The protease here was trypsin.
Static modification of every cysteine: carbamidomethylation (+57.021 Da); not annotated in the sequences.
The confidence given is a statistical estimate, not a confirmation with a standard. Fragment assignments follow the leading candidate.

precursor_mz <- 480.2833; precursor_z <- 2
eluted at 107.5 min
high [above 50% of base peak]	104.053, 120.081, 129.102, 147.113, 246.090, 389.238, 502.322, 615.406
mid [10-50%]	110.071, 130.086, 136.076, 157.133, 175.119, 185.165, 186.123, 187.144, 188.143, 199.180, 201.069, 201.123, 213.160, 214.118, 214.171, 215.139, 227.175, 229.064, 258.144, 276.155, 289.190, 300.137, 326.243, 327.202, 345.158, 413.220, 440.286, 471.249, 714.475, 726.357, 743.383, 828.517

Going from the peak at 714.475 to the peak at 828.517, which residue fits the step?
Difference 114.042, in line with asparagine (N) (residue mass 114.043).

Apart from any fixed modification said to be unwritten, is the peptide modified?
No, there is none to report.

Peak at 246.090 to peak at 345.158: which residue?
Peak-to-peak difference 99.068; matches valine (V), residue mass 99.068.

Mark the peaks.
147.113 = y1, 276.155 = y2, 389.238 = y3, 502.322 = y4, 615.406 = y5, 714.475 = y6, 828.517 = y7, 246.090 = b2, 345.158 = b3, 129.102 = y1-H2O, 130.086 = y1-NH3, 258.144 = y2-H2O, 229.064 = b2-NH3, 185.165 = internal VI-CO, 186.123 = internal NV-CO, 199.180 = internal IL-CO, 213.160 = internal VI, 214.118 = internal NV, 227.175 = internal IL, 326.243 = internal VIL, 327.202 = internal NVI, 440.286 = internal NVIL, 104.053 = immonium M

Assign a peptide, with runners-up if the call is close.
MNVILLEK
Match probability: 0.99

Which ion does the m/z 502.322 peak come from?
For m/z 502.322, the assignment is y4: the last 4 residues (LLEK), charge 1+.

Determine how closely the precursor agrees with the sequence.
That is an error of -0.1 ppm, since the calculated m/z is 480.2833.

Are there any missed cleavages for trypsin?
The peptide contains none.